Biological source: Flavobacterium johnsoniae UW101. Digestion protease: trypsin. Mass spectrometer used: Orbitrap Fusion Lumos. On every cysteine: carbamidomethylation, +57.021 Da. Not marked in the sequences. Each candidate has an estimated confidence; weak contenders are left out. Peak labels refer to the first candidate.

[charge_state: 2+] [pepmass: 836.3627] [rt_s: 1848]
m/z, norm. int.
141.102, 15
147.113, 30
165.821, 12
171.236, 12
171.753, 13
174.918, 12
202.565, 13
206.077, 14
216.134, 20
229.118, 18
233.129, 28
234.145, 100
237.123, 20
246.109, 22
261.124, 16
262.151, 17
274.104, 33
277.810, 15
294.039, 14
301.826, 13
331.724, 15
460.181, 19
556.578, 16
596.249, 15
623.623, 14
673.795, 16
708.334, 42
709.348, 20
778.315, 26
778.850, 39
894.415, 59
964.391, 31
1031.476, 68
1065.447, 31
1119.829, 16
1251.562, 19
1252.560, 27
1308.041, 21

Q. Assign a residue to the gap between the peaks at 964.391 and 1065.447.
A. Observed difference: 101.056. Matching residue: threonine (T). Residue mass: 101.048.

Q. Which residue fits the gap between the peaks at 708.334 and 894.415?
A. Delta = 186.081; match: tryptophan (W) (residue mass 186.079).

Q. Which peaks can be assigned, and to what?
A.
m/z 147.11: y1
m/z 234.15: y2
m/z 708.33: y6
m/z 894.42: y7
m/z 1031.48: y8
m/z 1251.56: y10
m/z 778.85: y13²⁺
m/z 274.10: b3
m/z 778.32: b7
m/z 964.39: b8
m/z 1065.45: b9
m/z 216.13: y2-H2O
m/z 460.18: b5-H2O
m/z 246.11: a3
m/z 1252.56: y10 13C

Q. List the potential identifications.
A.
1) N(+0.98)GTFGYHWTNCVSK (confidence 0.99)

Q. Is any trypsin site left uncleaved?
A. No, none.

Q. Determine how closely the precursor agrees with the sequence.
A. We calculate m/z 836.3646, so the error is -2.3 ppm.

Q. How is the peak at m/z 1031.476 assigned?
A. m/z 1031.476 corresponds to y8, i.e. the last 8 residues (HWTNCVSK), charge 1+.

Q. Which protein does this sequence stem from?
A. Peptidase family M1, membrane alanine aminopeptidase (Fjoh_2867, A5FFZ0), residues 489 to 502.